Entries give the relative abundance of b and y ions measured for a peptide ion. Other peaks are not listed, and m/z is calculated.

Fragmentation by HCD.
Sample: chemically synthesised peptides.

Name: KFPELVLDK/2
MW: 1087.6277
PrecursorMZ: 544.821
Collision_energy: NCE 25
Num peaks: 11
147.113 6 y1
262.140 4 y2
276.171 32 b2
375.224 4 y3
407.239 14 y7++
480.774 8 y8++
587.376 2 y5
813.472 100 y7
827.503 2 b7
942.529 6 b8
960.540 28 y8

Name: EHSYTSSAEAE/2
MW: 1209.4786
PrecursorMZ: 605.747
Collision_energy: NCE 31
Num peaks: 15
148.060 88 y1
219.098 100 y2
267.109 17 b2
348.140 4 y3
354.141 10 b3
396.662 3 b7++
432.180 5 b8++
496.701 9 b9++
517.204 8 b4
618.252 13 b5
705.284 8 b6
792.316 19 b7
863.353 35 b8
992.396 62 b9
1063.433 15 b10

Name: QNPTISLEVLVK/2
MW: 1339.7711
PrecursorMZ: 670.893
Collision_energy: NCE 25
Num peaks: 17
147.113 7 y1
243.109 44 b2
246.181 5 y2
340.162 2 b3
359.265 5 y3
441.209 2 b4
458.334 5 y4
549.842 64 y10++
554.293 2 b5
587.376 7 y5
606.864 5 y11++
700.460 10 y6
787.492 72 y7
900.576 18 y8
1001.624 8 y9
1098.677 100 y10
1212.720 2 y11

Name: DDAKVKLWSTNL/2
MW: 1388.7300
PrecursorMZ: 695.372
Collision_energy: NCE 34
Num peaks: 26
132.102 17 y1
231.061 100 b2
246.145 87 y2
302.098 30 b3
329.182 7 b6++
347.193 23 y3
430.193 39 b4
434.225 13 y4
478.764 14 b8++
522.280 11 b9++
529.262 91 b5
544.827 5 y9++
572.803 17 b10++
580.345 13 y10++
620.304 12 y5
629.825 15 b11++
657.357 19 b6
733.388 4 y6
770.441 42 b7
861.483 31 y7
956.520 32 b8
960.551 33 y8
1043.552 14 b9
1088.646 10 y9
1144.600 10 b10
1159.683 2 y10

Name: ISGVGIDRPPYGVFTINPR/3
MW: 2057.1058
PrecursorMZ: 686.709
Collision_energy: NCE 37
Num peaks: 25
175.119 15 y1
201.123 23 b2
258.145 17 b3
272.172 17 y2
357.213 3 b4
386.215 5 y3
414.235 6 b5
499.299 7 y4
600.346 14 y5
630.840 19 y11++
708.891 42 y12++
747.415 16 y6
766.404 17 y13++
798.447 2 b8
822.946 14 y14++
846.483 3 y7
851.457 100 y15++
900.991 10 y16++
903.505 8 y8
929.502 54 y17++
973.018 67 y18++
1066.568 5 y9
1163.621 9 y10
1212.637 3 b12
1260.674 39 y11

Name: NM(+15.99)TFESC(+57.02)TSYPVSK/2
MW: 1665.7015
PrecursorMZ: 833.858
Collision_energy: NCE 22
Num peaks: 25
147.113 3 y1
234.145 19 y2
262.086 54 b2
333.213 2 y3
363.133 17 b3
430.266 100 y4
510.202 8 b4
593.329 15 y5
639.244 17 b5
680.361 11 y6
703.319 2 y12++
726.276 4 b6
776.837 7 y13++
781.409 12 y7
886.307 3 b7
941.440 14 y8
987.355 4 b8
1028.472 38 y9
1074.387 3 b9
1157.514 42 y10
1237.450 16 b10
1304.583 32 y11
1405.630 49 y12
1433.571 5 b12
1520.603 2 b13

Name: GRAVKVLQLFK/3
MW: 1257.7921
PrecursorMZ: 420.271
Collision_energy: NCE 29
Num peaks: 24
147.113 36 y1
214.130 5 b2
256.669 6 b5++
285.167 12 b3
294.181 32 y2
306.203 57 b6++
324.708 8 y5++
362.745 15 b7++
374.242 3 y6++
384.235 54 b4
407.265 29 y3
426.774 12 b8++
438.289 4 y7++
483.316 14 b9++
512.330 100 b5
523.342 2 y9++
535.324 41 y4
556.851 7 b10++
611.399 24 b6
648.408 85 y5
724.483 8 b7
747.476 27 y6
852.541 3 b8
875.571 3 y7

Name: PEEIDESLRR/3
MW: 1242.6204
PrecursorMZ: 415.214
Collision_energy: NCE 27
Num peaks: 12
175.119 8 y1
227.103 11 b2
266.172 10 y4++
330.693 33 y5++
356.145 5 b3
388.206 4 y6++
444.749 15 y7++
469.229 1 b4
509.270 65 y8++
573.791 100 y9++
584.256 4 b5
660.379 2 y5